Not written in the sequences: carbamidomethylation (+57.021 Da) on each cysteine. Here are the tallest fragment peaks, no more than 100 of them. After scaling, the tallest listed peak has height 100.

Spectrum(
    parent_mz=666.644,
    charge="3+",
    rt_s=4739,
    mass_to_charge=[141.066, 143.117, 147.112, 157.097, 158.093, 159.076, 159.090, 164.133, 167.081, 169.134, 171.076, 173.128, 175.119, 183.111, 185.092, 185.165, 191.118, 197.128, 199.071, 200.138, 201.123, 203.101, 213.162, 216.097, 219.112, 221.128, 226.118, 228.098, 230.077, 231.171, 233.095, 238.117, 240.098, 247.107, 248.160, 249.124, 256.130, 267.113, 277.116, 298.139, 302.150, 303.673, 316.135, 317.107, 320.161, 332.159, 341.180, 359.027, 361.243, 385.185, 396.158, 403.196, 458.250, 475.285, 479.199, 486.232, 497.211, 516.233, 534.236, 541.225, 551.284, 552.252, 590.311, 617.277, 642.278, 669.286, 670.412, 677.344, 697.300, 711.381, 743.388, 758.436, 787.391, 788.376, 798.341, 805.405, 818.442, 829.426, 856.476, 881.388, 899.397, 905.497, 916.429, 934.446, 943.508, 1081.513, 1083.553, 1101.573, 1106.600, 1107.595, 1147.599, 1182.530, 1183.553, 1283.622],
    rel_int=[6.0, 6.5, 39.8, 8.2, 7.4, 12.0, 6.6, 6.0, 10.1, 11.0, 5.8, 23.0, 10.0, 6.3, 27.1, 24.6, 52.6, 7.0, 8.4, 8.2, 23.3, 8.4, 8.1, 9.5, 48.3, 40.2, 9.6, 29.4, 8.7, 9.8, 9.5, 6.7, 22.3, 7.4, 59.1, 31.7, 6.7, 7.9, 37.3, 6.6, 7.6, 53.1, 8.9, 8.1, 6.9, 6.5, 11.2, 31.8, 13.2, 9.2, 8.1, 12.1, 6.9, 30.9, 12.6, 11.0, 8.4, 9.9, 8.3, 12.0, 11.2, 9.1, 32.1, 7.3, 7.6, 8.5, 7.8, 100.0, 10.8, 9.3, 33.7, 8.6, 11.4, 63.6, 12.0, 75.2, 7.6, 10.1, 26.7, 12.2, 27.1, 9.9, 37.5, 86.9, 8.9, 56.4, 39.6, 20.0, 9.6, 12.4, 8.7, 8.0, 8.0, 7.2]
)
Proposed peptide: FATTMYTTFEQSDNLTK
ID confidence: very high, 99%
Mods: none; Molecular formula: C88H132N20O31S; Calculated mass: 1996.9088 Da; Matched intensity: 57%; Bond coverage: 13 of 16; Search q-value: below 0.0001; Species: Streptococcus mutans; Order not shown by the fragments: F1-A2, T4-M5
Ion assignments:
147.112,y1
248.160,y2
361.243,y3
475.285,y4
590.311,y5
677.344,y6
805.405,y7
934.446,y8
1081.513,y9
1283.622,y11
219.112,b2
320.161,b3
552.252,b5
787.391,y7-H2O
788.376,y7-NH3
916.429,y8-H2O
302.150,b3-H2O
403.196,b4-H2O
534.236,b5-H2O
697.300,b6-H2O
798.341,b7-H2O
899.397,b8-H2O
191.118,a2
185.092,int TT-H2O
203.101,int TT
216.097,int QS
221.128,int TF-CO
230.077,int DN
233.095,int TM
249.124,int TF
277.116,int FE
317.107,int SDN
396.158,int TMY

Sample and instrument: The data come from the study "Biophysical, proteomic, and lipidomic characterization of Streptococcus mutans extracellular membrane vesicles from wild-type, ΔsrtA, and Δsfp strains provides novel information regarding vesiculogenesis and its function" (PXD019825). In terms of species, the sample is from Streptococcus mutans serotype C. Proteins were subjected to digestion with trypsin. MS used: Q Exactive HF.